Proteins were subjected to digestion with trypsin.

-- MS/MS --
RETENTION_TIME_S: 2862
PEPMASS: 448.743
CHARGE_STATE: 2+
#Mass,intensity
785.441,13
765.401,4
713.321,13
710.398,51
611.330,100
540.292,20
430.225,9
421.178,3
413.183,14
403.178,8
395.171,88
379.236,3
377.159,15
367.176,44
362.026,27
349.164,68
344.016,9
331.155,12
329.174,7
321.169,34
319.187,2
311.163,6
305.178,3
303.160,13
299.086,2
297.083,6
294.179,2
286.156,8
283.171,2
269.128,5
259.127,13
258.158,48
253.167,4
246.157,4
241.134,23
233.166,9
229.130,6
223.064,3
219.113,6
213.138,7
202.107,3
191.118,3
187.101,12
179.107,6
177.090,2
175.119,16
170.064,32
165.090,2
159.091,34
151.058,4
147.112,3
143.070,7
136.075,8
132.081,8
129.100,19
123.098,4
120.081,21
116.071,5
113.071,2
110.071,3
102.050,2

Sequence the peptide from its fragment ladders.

The precursor, m/z 448.743 with charge state 2+, has neutral mass 895.471 Da.

The y ions, taken from the C-terminus, build up from water plus a proton (19.018):
y1 175.119: +156.101 = R
y2 246.157: +71.038 = A
y4 540.292: +294.135 = perhaps F + F
y5 611.330: +71.038 = A
y6 710.398: +99.068 = V
Gap from the last y ion to MH+: 186.08 = W

So far the sequence reads WVA[294.135 Da]AR, with masses in place of the unread parts.

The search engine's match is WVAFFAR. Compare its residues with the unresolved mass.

FF accounts for the 294.135 gap (calc. 294.137).
Calculated mass 895.470 Da; observed 895.471 Da.

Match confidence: 0.98
Peaks accounted for: [(120.081, "imm. F"), (159.091, "imm. W"), (175.119, "y1"), (229.130, "y2-17"), (246.157, "y2"), (258.158, "a2"), (286.156, "b2"), (540.292, "y4"), (611.330, "y5"), (710.398, "y6")]